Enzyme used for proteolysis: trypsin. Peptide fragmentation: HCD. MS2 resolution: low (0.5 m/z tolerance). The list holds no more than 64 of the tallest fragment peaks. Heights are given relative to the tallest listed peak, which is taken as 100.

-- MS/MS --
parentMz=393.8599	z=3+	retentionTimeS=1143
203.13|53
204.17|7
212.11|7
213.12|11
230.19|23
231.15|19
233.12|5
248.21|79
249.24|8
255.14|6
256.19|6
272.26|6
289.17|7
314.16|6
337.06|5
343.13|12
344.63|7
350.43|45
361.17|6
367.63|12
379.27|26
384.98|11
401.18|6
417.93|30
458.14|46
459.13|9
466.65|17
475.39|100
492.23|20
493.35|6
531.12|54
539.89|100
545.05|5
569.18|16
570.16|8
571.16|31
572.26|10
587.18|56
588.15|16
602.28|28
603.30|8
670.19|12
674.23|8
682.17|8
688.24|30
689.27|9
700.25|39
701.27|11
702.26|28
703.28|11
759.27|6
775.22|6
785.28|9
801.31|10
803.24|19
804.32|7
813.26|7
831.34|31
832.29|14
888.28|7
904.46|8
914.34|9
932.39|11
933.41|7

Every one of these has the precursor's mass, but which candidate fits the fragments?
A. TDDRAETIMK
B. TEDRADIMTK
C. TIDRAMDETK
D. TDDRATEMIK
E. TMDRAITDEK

Candidate B: TEDRADIMTK. Matching the b and y ions to the spectrum gives 4 for A, 13 for B, 8 for C, 1 for D and 7 for E.

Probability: 0.99
Peak annotations: y9^2+ = 539.89 | y8^2+ = 475.39 | y2 = 248.21 | a2 = 203.13 | y7^2+ = 417.93 | b6 = 688.24 | y3 = 379.27 | y2-H2O = 230.19 | y4 = 492.23 | b2-H2O = 213.12 | b8 = 932.39 | b7 = 801.31 | b6 iso1 = 689.27 | b6^2+ = 344.63 | b8 iso1 = 933.41 | y4 iso1 = 493.35 | b7^2+ = 401.18 | y3-H2O = 361.17